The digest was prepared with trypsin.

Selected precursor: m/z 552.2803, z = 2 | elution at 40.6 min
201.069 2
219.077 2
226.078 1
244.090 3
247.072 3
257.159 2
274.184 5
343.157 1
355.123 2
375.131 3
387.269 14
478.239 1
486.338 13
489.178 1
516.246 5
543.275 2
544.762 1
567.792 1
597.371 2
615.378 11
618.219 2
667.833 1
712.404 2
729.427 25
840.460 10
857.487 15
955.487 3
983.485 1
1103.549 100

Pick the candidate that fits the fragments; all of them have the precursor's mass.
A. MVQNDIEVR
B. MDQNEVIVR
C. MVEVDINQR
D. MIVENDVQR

Candidate B: MDQNEVIVR. Matched b and y ions per candidate: 1 for A, 10 for B, 0 for C and 0 for D.

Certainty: 99%
Marked peaks: prec 1103.549; y_6 729.427; y_7 857.487; y_3 387.269; y_4 486.338; y_5 615.378; y_7-NH3 840.460; y_2 274.184; DQ internal 244.090; b_2 247.072; y_8-NH3 955.487; b_3 375.131; b_5 618.219; a_2 219.077; prec-H2O^2 543.275; y_6-NH3 712.404; y_2-NH3 257.159; y_5-H2O 597.371; NEV internal 343.157; b_4 489.178; y_8-NH3^2 478.239